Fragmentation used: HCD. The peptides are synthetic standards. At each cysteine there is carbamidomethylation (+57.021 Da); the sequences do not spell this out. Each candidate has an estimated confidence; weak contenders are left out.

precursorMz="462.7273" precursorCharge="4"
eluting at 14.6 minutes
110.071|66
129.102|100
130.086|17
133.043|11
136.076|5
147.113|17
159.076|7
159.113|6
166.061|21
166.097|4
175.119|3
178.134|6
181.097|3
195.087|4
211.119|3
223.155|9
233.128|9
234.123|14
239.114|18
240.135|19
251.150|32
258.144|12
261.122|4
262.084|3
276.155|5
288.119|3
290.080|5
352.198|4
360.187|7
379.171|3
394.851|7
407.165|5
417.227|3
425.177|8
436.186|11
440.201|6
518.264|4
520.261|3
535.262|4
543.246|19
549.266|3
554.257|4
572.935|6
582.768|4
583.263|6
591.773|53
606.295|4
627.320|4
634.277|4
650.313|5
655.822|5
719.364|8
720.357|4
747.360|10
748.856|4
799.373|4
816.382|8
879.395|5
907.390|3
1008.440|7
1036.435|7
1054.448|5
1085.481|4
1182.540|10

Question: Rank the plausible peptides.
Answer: IHTGEKPYRCGLCEK
Confidence in the match: 0.99

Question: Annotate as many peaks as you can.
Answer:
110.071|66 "H immonium"
129.102|100 "y1-H2O"
130.086|17 "y1-NH3"
133.043|11 "C(cam) immonium"
136.076|5 "Y immonium"
147.113|17 "y1"
159.076|7 "internal TG"
159.113|6 "unassigned"
166.061|21 "unassigned"
166.097|4 "unassigned"
175.119|3 "unassigned"
178.134|6 "unassigned"
181.097|3 "unassigned"
195.087|4 "unassigned"
211.119|3 "internal HT-CO"
223.155|9 "a2"
233.128|9 "internal PY-CO"
234.123|14 "unassigned"
239.114|18 "internal HT"
240.135|19 "unassigned"
251.150|32 "b2"
258.144|12 "y2-H2O"
261.122|4 "internal PY"
262.084|3 "internal CE-CO"
276.155|5 "y2"
288.119|3 "internal TGE"
290.080|5 "internal CE"
352.198|4 "b3"
360.187|7 "unassigned"
379.171|3 "unassigned"
394.851|7 "y9^3+"
407.165|5 "unassigned"
417.227|3 "internal PYR"
425.177|8 "internal HTGE"
436.186|11 "y3"
440.201|6 "unassigned"
518.264|4 "internal EKPY"
520.261|3 "unassigned"
535.262|4 "unassigned"
543.246|19 "y8^2+"
549.266|3 "y4"
554.257|4 "unassigned"
572.935|6 "unassigned"
582.768|4 "y9-H2O^2+"
583.263|6 "y9-NH3^2+"
591.773|53 "y9^2+"
606.295|4 "y5"
627.320|4 "unassigned"
634.277|4 "internal PYRCG"
650.313|5 "b11^2+"
655.822|5 "y10^2+"
719.364|8 "unassigned"
720.357|4 "unassigned"
747.360|10 "internal PYRCGL"
748.856|4 "y12^2+"
799.373|4 "y13^2+"
816.382|8 "unassigned"
879.395|5 "unassigned"
907.390|3 "unassigned"
1008.440|7 "unassigned"
1036.435|7 "unassigned"
1054.448|5 "unassigned"
1085.481|4 "y8"
1182.540|10 "y9"

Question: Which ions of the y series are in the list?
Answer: y1, y2, y3, y4, y5, y8, y9, y10, y12 and y13.